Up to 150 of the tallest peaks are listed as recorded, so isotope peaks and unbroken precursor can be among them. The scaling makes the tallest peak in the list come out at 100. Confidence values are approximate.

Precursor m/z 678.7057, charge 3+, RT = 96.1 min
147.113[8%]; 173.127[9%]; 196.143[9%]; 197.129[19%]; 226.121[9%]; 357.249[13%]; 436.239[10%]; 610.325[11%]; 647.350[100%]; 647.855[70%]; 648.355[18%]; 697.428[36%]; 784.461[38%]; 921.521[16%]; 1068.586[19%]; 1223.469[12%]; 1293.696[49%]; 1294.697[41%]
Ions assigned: 147.113 y1 +K, 357.249 y3 +PL, 697.428 y7, 784.461 y8 +S, 921.521 y9 +H, 1068.586 y10 +F, 1293.696 y12 +PQ, 647.350 y12^2, 610.325 b6-18, 197.129 internal PV, 647.855 y12^2 M+1, 648.355 y12^2 M+2, 1294.697 y12 M+1
Match: QLESIGIPQFHSPVGSPLK (confidence 0.90)
Mods: none; Calculated monoisotopic mass: 2033.0946 Da; Mass error: +0.3 ppm; Backbone bonds with an ion: 7 of 18; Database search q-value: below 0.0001; Species: Homo sapiens

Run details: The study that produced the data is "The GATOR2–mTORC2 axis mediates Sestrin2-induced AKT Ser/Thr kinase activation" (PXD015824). The sample originates from Homo sapiens. Sample conditions: strain: HepG2; material: cell lysate; extract: anti-Flag pull-down; time: 24 h after adenovirus. The peptides result from digestion with trypsin. Spectra from Orbitrap Fusion, fragmentation method HCD.